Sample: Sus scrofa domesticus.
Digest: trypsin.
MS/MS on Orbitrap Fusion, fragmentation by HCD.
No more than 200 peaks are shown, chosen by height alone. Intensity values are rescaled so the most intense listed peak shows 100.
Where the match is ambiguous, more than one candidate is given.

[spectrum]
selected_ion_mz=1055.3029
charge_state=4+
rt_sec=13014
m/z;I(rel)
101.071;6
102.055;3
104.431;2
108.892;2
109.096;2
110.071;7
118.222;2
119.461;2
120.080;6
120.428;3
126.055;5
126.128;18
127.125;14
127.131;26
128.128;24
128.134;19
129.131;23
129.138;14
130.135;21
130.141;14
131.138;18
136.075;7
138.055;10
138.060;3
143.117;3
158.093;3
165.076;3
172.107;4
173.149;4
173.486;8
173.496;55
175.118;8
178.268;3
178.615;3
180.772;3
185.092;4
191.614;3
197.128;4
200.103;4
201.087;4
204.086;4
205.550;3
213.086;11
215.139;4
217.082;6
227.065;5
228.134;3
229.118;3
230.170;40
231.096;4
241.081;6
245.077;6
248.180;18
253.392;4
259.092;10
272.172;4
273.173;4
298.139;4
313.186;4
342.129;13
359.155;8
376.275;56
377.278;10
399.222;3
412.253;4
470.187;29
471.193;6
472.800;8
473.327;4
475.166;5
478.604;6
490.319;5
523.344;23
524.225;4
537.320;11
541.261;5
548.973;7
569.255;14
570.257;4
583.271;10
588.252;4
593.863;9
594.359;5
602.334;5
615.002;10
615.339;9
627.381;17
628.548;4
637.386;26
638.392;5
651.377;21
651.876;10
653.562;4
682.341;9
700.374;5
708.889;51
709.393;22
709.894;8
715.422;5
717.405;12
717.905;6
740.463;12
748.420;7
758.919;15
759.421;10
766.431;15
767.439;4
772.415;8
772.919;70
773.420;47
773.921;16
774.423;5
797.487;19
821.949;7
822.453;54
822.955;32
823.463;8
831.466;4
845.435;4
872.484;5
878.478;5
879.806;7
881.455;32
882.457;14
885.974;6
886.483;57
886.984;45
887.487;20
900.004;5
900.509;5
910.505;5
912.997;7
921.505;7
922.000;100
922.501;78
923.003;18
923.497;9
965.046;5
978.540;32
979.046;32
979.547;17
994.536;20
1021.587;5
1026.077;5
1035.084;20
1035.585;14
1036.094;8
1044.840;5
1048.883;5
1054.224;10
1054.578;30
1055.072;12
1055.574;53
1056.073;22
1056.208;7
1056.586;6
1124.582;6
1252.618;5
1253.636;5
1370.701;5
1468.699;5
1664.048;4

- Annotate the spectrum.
  376.28 [y1], 523.34 [y2], 637.39 [y3], 766.43 [y4], 881.46 [y5], 994.54 [y6], 1252.62 [y8], 1468.70 [y10], 472.80 [b5^2], 537.32 [b6^2], 593.86 [b7^2], 651.38 [b8^2], 708.89 [b9^2], 772.92 [b10^2], 822.45 [b11^2], 886.48 [b12^2], 922.00 [b13^2], 978.54 [b14^2], 1035.08 [b15^2], 748.42 [y4-H2O], 700.37 [b9-NH3^2], 913.00 [b13-H2O^2], 1026.08 [b15-H2O^2], 172.11 [internal QA-CO], 185.09 [internal PD-CO], 200.10 [internal QA], 213.09 [internal PD], 217.08 [internal SE], 227.07 [internal DE-H2O], 228.13 [internal QV], 229.12 [internal LD], 231.10 [internal EE-CO], 241.08 [internal EE-H2O], 245.08 [internal DE], 259.09 [internal EE], 313.19 [internal QAI], 342.13 [internal PDE], 359.16 [internal TQE], 412.25 [internal VQAI], 470.19 [internal PDEQ], 475.17 [internal SEEE], 569.26 [internal PDEQV], 682.34 [internal PDEQVL], 101.07 [Imm-Q], 102.06 [Imm-E], 120.08 [Imm-F], 230.17 [cleaved tag], 126.13 [reporter], 127.13 [reporter], 127.13 [reporter], 128.13 [reporter], 128.13 [reporter], 129.13 [reporter], 129.14 [reporter], 130.14 [reporter], 130.14 [reporter], 131.14 [reporter], 377.28 [y1 13C], 471.19 [internal PDEQ 13C], 570.26 [internal PDEQV 13C], 594.36 [b7^2 13C], 638.39 [y3 13C], 651.88 [b8^2 13C], 709.39 [b9^2 13C], 709.89 [b9^2 13C2], 767.44 [y4 13C], 773.42 [b10^2 13C], 773.92 [b10^2 13C2], 774.42 [b10^2 13C3], 822.96 [b11^2 13C], 823.46 [b11^2 13C2], 882.46 [y5 13C], 886.98 [b12^2 13C], 887.49 [b12^2 13C2], 922.50 [b13^2 13C], 923.00 [b13^2 13C2], 923.50 [b13^2 13C3], 979.05 [b14^2 13C], 979.55 [b14^2 13C2], 1035.59 [b15^2 13C], 1036.09 [b15^2 13C2]

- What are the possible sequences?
  (+229.16)-K(+229.16)AGTQELDDQVQAILPDEQVLSEEEIDENFK(+229.16) (99%)

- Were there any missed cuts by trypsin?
  1 in total, after K1.

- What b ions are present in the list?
  b5, b6, b7, b8, b9, b10, b11, b12, b13, b14 and b15.